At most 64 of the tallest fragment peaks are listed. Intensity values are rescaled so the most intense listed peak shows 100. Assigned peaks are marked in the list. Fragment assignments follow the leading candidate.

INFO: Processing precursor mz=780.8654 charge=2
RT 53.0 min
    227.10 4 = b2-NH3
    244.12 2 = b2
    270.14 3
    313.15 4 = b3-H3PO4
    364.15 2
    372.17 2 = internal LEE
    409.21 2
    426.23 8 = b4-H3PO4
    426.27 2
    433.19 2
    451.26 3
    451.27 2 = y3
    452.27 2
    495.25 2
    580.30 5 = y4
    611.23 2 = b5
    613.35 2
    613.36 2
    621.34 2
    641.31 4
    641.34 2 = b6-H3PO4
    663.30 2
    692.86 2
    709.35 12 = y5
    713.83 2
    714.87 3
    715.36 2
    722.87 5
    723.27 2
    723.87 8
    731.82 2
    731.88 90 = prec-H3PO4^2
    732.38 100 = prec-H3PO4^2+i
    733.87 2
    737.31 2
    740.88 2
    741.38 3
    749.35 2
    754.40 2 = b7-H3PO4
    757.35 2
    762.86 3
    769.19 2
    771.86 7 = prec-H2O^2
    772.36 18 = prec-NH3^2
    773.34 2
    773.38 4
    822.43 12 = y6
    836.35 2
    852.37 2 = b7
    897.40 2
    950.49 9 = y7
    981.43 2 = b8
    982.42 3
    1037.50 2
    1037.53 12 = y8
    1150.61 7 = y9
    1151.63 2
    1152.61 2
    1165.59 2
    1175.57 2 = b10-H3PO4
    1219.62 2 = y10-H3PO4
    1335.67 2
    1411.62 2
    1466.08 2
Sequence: KDS[+79.9663]LSQLEEYLR (prob. 0.99)
PTMs: phosphorylation on S3
Theoretical neutral mass: 1559.7233 Da
Precursor error: -4.5 ppm
Organism: Homo sapiens
Precursor neutral mass: 1559.716 Da

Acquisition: The biological material was derived from Homo sapiens. The proteins had been digested by trypsin. Acquired on autoflex.